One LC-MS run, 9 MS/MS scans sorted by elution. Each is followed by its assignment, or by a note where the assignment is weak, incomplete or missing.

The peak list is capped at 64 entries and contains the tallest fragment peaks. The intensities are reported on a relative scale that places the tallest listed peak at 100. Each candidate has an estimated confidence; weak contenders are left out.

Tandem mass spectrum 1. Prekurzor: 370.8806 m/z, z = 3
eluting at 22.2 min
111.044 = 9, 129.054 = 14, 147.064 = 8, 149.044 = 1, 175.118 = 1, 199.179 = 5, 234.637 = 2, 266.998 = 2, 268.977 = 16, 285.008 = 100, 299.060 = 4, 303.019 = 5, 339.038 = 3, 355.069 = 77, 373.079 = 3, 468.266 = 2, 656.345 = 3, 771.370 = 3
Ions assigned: y(1)+ +R (175.12), y(4)+ +HVG (468.27), y(4)++ (234.64), y(6)+ +ST (656.35), y(7)+ +D (771.37), a(2)+ (199.18)
Ranked matches: {"IIIDSTHVGR": "90%"}

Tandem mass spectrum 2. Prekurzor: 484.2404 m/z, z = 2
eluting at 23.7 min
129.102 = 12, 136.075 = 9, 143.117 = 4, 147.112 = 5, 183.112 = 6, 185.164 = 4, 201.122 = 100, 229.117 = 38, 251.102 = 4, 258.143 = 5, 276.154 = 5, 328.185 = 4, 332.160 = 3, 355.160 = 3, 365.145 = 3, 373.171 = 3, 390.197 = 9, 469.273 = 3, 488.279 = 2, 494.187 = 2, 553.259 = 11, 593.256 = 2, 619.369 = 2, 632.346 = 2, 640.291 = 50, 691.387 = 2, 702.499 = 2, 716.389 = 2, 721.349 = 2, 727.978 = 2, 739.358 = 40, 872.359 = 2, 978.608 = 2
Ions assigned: y(1)+ +K (147.11), y(2)+ +E (276.15), y(3)+ +N (390.20), y(4)+ +Y (553.26), y(5)+ +S (640.29), y(6)+ +V (739.36), b(2)+ +DL (229.12), b(3)+ +V (328.19), y(1)-H2O+ (129.10), y(2)-H2O+ (258.14), y(3)-NH3+ (373.17), y(6)-H2O+ (721.35), a(2)+ (201.12), int SY (251.10), int SYN (365.15), int SYNE (494.19), Imm-Y (136.08)
Ranked matches: {"DLVSYNEK": "99%"}

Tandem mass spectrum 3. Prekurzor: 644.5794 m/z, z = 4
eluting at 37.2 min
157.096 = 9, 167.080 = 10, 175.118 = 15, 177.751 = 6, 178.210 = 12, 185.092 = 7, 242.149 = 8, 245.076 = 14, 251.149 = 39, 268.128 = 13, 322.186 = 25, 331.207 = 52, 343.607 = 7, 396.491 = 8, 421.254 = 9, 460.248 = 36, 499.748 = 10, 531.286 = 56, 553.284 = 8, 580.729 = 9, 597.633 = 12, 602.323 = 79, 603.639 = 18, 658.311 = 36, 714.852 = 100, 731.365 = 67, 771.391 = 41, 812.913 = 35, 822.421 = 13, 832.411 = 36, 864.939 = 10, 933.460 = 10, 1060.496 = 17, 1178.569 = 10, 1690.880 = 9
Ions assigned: y(1)+ +R (175.12), y(3)+ +GV (331.21), y(4)+ +E (460.25), y(5)+ +A (531.29), y(6)+ +A (602.32), y(7)+ +E (731.37), y(8)+ +T (832.41), y(9)+ +T (933.46), b(2)+ +LH (251.15), b(3)+ +A (322.19), b(4)+ +V (421.25), b(9)+ (1060.50), b(12)++ +PSA (658.31), b(13)++ +I (714.85), b(14)++ +L (771.39), b(15)-H2O++ (812.91), int GV (157.10), int PS-H2O (167.08), int PS (185.09)
Ranked matches: {"LHAVLDNC[Carbamidomethyl]HPSAILTTTEAAEGVR": "99%"}

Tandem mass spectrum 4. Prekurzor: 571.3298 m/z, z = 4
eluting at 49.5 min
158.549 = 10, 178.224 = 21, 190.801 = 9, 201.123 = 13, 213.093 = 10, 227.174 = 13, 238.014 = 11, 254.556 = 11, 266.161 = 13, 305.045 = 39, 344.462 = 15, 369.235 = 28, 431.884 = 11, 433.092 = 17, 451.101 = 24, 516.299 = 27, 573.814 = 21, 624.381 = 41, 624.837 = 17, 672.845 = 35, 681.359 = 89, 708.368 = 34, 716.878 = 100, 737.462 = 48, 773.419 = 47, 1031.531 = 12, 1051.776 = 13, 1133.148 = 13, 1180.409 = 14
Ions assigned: y(8)++ (516.30), y(9)++ +D (573.81), y(11)++ +NT (681.36), y(12)++ +A (716.88), y(13)++ +L (773.42), b(6)+ (624.38), b(7)+ +L (737.46), b(7)++ (369.24), y(11)-NH3++ (672.85), y(12)-NH3++ (708.37), int LL (227.17)
Ranked matches: {"VRPGTLLLANTDLLEPTFRR": "90%"}

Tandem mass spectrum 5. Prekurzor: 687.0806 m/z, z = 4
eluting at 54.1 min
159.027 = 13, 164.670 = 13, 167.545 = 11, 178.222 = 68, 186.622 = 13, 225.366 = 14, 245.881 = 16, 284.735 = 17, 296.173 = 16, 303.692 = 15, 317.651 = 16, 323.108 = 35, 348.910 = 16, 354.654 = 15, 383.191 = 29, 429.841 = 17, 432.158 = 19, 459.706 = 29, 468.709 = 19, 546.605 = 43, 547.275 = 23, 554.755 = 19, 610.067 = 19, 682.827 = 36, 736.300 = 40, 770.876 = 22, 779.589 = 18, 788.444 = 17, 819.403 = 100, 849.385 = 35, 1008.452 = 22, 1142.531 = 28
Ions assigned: y(11)+ (1142.53), y(15)++ (770.88), y(16)++ +P (819.40), y(16)+++ (546.61), b(5)+ (736.30), b(6)+ +L (849.39), b(7)++ +S (468.71), b(9)++ +AT (554.76), b(7)-H2O++ (459.71), parent-NH3++++ (682.83), int PGLD (383.19)
Ranked matches: {"RYDDWLSATPGLDIADVC[Carbamidomethyl]HTAGVGR": "90%"}

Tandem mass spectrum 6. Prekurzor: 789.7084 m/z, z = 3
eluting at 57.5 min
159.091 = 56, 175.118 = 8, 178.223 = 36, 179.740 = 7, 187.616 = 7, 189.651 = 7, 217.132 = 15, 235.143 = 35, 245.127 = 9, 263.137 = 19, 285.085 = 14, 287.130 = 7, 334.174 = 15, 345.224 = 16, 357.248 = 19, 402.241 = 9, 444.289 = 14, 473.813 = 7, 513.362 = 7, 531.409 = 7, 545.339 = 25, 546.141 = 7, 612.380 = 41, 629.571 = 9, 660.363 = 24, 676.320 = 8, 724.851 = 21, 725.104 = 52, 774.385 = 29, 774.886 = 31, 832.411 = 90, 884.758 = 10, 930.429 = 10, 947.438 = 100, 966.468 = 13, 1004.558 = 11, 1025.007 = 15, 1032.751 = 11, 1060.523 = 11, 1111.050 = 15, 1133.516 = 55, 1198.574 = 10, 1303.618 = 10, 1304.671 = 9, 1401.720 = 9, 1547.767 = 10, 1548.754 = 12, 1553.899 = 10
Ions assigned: y(1)+ +R (175.12), y(3)+ +GL (345.22), y(4)+ +V (444.29), y(5)+ +T (545.34), y(6)+ +D (660.36), y(8)+ +GD (832.41), y(9)+ +D (947.44), y(10)+ +W (1133.52), y(12)+ +GL (1303.62), b(2)+ +YV (263.14), b(3)+ +A (334.17), b(2)-H2O+ (245.13), a(2)+ (235.14), Imm-W (159.09)
Ranked matches: {"YVALGDSQTEGLWDGDDTVGLR": "99%"}

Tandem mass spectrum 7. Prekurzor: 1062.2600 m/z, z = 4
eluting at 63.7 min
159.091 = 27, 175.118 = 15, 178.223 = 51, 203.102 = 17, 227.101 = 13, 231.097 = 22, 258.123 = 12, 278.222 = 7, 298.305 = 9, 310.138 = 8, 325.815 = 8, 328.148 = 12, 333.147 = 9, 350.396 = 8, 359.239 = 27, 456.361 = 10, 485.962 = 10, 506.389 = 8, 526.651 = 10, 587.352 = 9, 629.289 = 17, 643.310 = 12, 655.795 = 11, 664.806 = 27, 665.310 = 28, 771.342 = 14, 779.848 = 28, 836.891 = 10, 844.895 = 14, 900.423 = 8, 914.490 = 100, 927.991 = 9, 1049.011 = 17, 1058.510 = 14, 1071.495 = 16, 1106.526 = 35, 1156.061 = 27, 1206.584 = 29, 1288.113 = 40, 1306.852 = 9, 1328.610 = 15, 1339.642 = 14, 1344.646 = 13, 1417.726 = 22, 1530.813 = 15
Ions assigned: y(1)+ +R (175.12), y(3)+ +AL (359.24), y(5)+ +LD (587.35), y(8)+ +PTE (914.49), y(12)+ (1417.73), y(13)+ +I (1530.81), y(19)++ (1049.01), y(20)++ +D (1106.53), y(21)++ +V (1156.06), y(22)++ +T (1206.58), y(23)++ +Y (1288.11), y(24)++ +I (1344.65), b(2)+ +TE (231.10), b(3)+ +P (328.15), b(15)++ (779.85), b(3)-H2O+ (310.14), b(15)-NH3++ (771.34), a(2)+ (203.10), int EP (227.10), int WA (258.12), Imm-W (159.09)
Ranked matches: {"TEPETTGEKGDGVWAIYTVDDEGGAHIEQVFPTELDALR": "90%"}

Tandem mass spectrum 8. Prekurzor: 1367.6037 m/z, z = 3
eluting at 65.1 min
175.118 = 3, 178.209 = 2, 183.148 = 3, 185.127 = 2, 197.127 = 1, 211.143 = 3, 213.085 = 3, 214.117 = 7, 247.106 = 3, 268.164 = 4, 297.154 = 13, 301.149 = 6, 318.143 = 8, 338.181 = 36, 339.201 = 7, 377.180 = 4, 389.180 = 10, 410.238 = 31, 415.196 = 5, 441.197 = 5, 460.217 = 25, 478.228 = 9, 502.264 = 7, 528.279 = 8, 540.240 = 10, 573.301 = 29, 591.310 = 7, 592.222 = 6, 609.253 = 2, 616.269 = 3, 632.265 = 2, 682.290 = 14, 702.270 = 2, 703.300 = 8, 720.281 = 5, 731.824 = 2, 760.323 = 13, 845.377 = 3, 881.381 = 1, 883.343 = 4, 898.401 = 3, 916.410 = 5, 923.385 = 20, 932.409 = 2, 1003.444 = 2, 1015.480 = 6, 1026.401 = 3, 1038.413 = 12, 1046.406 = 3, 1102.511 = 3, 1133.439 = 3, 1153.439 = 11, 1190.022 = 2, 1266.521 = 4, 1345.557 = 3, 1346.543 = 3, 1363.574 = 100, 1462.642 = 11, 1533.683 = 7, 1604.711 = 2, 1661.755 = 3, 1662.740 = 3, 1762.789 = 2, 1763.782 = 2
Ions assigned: y(1)+ +R (175.12), y(2)+ +Y (338.18), y(4)+ +SD (540.24), y(5)+ +Y (703.30), y(6)+ +G (760.32), y(7)+ +Y (923.39), y(8)+ +D (1038.41), y(9)+ +D (1153.44), y(10)+ +L (1266.52), y(11)+ +P (1363.57), y(11)++ (682.29), y(12)+ +V (1462.64), y(12)++ (731.82), y(13)+ +A (1533.68), y(14)+ +A (1604.71), y(16)+ +TG (1762.79), b(3)+ +AAA (214.12), b(4)+ +Y (377.18), b(5)+ +T (478.23), b(6)+ +I (591.31), y(11)-H2O+ (1345.56), y(11)-NH3+ (1346.54), b(5)-H2O+ (460.22), b(6)-H2O+ (573.30), int IP-CO (183.15), int VP (197.13), int IP (211.14), int PD (213.09), int AVP (268.16), int QAT (301.15), int AAVP (339.20), int PLDD (441.20), int PSYED (592.22), int PDFGQA (616.27), int PSYEDQ (720.28), y(16)+ isotope (1763.78)
Ranked matches: {"AAAYTIPSYEDQYYSPDFGQATGAAVPLDDYGYSDYR": "99%"}

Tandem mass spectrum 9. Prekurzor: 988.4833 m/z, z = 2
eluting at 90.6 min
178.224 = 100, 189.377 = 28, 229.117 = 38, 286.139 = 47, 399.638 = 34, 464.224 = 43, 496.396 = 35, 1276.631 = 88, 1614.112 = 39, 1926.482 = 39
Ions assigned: y(4)+ (464.22), y(12)+ (1276.63), b(2)+ +DL (229.12), b(3)+ +G (286.14)
Ranked matches: {"DLGLDWPADALTMIGMTR": "60%", "another sequence or form": "40%"}

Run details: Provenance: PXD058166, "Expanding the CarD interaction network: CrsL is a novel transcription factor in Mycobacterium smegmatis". The sample derives from Mycolicibacterium smegmatis. FLAG pull-downs were used to find interaction partners of the essential transcription factor CarD and of ApeB in Mycobacterium smegmatis. Eluates from CarD-FLAG, ApeB-FLAG and untagged wild-type strains were analysed at exponential and stationary growth phase, one run each. The sample: material: cells; genotype: CarD-FLAG; treatment: anhydrotetracycline induction; dose: 1 ng/mL anhydrotetracycline; time: stationary phase (24 h); medium: Middlebrook 7H9 with 0.2% glycerol and 0.05% Tween 80; extract: anti-FLAG immunoprecipitation eluate. enzyme=trypsin. The instrument was Orbitrap Fusion Lumos, and the fragmentation method was HCD.